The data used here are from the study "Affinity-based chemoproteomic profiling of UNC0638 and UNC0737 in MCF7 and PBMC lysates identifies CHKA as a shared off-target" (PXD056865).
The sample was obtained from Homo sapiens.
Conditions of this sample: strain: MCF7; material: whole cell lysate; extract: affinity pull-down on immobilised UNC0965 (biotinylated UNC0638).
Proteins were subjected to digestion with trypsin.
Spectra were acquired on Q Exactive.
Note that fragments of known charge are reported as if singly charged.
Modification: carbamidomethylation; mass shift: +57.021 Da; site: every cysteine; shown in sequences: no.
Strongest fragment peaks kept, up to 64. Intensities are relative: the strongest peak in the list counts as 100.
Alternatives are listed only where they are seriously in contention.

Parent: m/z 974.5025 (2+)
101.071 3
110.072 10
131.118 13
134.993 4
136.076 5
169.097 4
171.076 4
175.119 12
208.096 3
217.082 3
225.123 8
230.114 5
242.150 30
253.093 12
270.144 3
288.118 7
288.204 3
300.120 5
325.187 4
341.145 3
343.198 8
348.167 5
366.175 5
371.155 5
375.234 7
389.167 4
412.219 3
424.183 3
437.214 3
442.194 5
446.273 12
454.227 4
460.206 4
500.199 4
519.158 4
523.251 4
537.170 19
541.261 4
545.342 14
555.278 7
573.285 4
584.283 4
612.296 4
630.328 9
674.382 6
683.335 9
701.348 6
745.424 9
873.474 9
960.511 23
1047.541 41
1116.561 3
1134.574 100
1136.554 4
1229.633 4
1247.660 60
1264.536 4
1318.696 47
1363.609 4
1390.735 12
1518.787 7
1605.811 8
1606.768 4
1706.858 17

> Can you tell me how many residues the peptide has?
Length: 19 residues.

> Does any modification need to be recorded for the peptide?
No modifications to list.

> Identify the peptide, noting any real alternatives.
LQTSEAALSSSQAEVASLR, probability 0.99

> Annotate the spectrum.
101.071: imm. Q; 175.119: y1+; 217.082: int(SE); 225.123: b2-NH3+; 230.114: int(QT); 242.150: b2+; 288.118: int(SEA); 288.204: y2+; 325.187: b3-H2O+; 343.198: b3+; 375.234: y3+; 389.167: int(TSEA); 412.219: b4-H2O+; 446.273: y4+; 541.261: b5-H2O+; 545.342: y5+; 612.296: b6-H2O+; 674.382: y6+; 683.335: b7-H2O+; 701.348: b7+; 745.424: y7+; 873.474: y8+; 960.511: y9+; 1047.541: y10+; 1116.561: y11-H2O+; 1134.574: y11+; 1247.660: y12+; 1318.696: y13+; 1518.787: y15+; 1605.811: y16+; 1706.858: y17+

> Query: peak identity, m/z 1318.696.
For m/z 1318.696, the assignment is y13+: the last 13 residues (ALSSSQAEVASLR), charge 1+.